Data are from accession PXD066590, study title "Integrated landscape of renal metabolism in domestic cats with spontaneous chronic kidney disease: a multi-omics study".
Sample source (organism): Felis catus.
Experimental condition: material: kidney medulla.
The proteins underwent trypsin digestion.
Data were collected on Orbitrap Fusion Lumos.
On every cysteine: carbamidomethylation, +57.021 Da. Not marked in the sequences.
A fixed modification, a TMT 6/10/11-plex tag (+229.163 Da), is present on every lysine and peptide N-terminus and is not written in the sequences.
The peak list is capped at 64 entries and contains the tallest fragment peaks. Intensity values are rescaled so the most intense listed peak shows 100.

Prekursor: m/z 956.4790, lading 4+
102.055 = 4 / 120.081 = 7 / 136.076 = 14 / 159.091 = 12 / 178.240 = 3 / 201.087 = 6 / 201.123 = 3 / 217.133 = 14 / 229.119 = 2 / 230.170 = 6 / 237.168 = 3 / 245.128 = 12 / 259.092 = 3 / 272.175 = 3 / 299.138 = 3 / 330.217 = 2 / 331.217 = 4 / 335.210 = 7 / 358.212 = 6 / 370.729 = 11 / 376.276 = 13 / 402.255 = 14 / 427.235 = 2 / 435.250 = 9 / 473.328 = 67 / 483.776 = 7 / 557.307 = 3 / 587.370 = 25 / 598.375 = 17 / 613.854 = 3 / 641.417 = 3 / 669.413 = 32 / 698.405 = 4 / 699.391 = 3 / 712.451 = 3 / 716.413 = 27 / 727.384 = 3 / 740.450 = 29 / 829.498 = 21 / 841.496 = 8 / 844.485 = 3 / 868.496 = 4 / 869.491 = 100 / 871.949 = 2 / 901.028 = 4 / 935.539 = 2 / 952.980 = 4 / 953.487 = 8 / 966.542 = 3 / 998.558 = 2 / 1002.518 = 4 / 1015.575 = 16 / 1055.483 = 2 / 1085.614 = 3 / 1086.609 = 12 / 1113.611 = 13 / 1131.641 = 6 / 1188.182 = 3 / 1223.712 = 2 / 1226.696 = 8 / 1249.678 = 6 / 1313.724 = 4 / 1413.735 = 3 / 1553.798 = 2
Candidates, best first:
#1 TAPVAAEPFLSGTSSNYVEEMYYAWLENPK, probability 0.99
Modified residues: only the fixed ones
Molecular formula: C170[13C]8H262N36[15N]2O53S
Precursor mass error: -0.9 ppm
Explained intensity: 83%
Measured neutral mass: 3821.887 Da
Peptide ends: one end was not made by the enzyme
Residues the ladder does not order: P3-V4, G12-Y22
Assigned peaks: 102.055 (E immonium) | 120.081 (F immonium) | 136.076 (Y immonium) | 159.091 (W immonium) | 201.087 (internal AE) | 201.123 (internal LS) | 217.133 (internal PF-CO) | 229.119 (internal VE) | 230.170 (cleaved tag) | 237.168 (y_2^2+) | 245.128 (internal PF) | 259.092 (internal EE) | 331.217 (b_1) | 358.212 (internal PFL) | 376.276 (y_1) | 402.255 (b_2) | 473.328 (y_2) | 587.370 (y_3) | 598.375 (b_4) | 641.417 (a_5) | 669.413 (b_5) | 698.405 (y_4-H2O) | 699.391 (y_4-NH3) | 712.451 (a_6) | 716.413 (y_4) | 740.450 (b_6) | 829.498 (y_5) | 841.496 (a_7) | 869.491 (b_7) | 966.542 (b_8) | 998.558 (y_6-NH3) | 1015.575 (y_6) | 1085.614 (a_9) | 1086.609 (y_7) | 1113.611 (b_9) | 1226.696 (b_10) | 1249.678 (y_8) | 1313.724 (b_11)